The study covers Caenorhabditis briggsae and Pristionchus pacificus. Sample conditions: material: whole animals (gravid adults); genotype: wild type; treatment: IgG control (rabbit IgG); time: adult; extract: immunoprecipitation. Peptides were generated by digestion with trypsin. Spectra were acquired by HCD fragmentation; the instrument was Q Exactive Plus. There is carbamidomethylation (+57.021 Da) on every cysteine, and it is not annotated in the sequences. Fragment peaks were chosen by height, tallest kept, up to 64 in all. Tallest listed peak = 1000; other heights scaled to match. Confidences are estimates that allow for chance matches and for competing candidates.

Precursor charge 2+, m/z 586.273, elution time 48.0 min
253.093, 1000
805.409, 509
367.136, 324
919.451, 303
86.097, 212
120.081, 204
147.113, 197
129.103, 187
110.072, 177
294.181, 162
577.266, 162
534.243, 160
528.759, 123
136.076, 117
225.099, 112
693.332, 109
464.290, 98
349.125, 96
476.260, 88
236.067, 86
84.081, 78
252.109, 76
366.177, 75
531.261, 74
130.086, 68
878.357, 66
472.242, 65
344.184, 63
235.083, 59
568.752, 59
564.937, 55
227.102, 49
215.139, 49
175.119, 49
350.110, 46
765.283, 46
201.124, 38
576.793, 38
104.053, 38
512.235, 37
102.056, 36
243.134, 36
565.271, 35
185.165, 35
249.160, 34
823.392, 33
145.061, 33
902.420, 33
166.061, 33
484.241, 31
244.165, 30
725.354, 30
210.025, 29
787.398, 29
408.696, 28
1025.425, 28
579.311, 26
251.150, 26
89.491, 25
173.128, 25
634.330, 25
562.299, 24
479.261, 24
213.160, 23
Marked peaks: 84.081 imm(K-NH3); 86.097 imm(L/I); 102.056 imm(E); 110.072 imm(H); 120.081 imm(F); 129.103 y1-H2O; 130.086 y1-NH3; 147.113 y1; 225.099 a2; 227.102 internal PE; 235.083 b2-H2O; 252.109 internal HN; 253.093 b2; 294.181 y2; 349.125 b3-H2O; 350.110 b3-NH3; 367.136 b3; 464.290 y4; 512.235 internal PEDGI; 528.759 y9++; 577.266 precursor-H2O++; 579.311 y5; 765.283 b7; 787.398 y7-H2O; 805.409 y7; 878.357 b8; 902.420 y8-NH3; 919.451 y8; 1025.425 b9
Ranked matches:
1) DHNPEDGIFK (confidence 0.99)
PTMs: none | Formula: C51H74N14O18 | Matched intensity: 73% | From protein: Calcium-transporting ATPase (WBGene00203721, A0A2A6CBV6) | Protein positions: 575-584 | Measured neutral mass: 1170.531 Da | Order not shown by the fragments: P4-E5